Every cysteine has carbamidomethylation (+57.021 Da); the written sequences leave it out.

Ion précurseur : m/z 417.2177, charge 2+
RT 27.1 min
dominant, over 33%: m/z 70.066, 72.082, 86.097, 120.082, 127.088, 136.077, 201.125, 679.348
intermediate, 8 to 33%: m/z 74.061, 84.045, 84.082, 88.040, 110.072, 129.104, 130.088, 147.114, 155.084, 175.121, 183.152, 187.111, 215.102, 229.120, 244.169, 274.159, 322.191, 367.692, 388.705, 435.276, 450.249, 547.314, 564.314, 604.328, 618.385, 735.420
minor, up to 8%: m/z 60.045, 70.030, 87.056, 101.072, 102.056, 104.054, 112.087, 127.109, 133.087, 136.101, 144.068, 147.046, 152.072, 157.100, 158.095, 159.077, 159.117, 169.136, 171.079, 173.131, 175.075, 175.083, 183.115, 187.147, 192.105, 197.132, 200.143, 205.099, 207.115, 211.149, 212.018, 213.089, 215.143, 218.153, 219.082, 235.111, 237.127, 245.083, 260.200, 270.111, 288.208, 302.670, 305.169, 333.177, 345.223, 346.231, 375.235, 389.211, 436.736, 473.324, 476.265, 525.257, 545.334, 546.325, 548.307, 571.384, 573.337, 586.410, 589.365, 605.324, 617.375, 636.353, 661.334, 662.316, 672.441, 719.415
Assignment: GPDELFR [0.99]
Chemical formula: C37H56N10O12 | Backbone bonds with an ion: 6 of 6 | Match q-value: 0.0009 | Source protein: UPF0690 protein C1orf52 (C1orf52, Q8N6N3) | Protein's organism: Homo sapiens | Measured neutral mass: 832.421 Da | Peptide ends: one end was not made by the enzyme | Stretches of unproven order: none
Ions assigned:
* 70.07 = imm(P)
* 84.05 = imm(E-H2O)
* 86.10 = imm(L/I)
* 88.04 = imm(D)
* 102.06 = imm(E)
* 112.09 = imm(R-NH3)
* 120.08 = imm(F)
* 127.09 = a2
* 155.08 = b2
* 158.10 = y1-NH3
* 175.12 = y1
* 270.11 = b3
* 322.19 = y2
* 388.71 = y6++
* 435.28 = y3
* 564.31 = y4
* 661.33 = y5-H2O
* 662.32 = y5-NH3
* 679.35 = y5

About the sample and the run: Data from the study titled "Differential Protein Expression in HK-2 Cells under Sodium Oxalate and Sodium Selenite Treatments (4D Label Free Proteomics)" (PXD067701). Sample from Homo sapiens. Experimental condition: strain: HK-2; material: cells. Proteolytic enzyme: trypsin. Note that the data were acquired on Q Exactive with HCD fragmentation.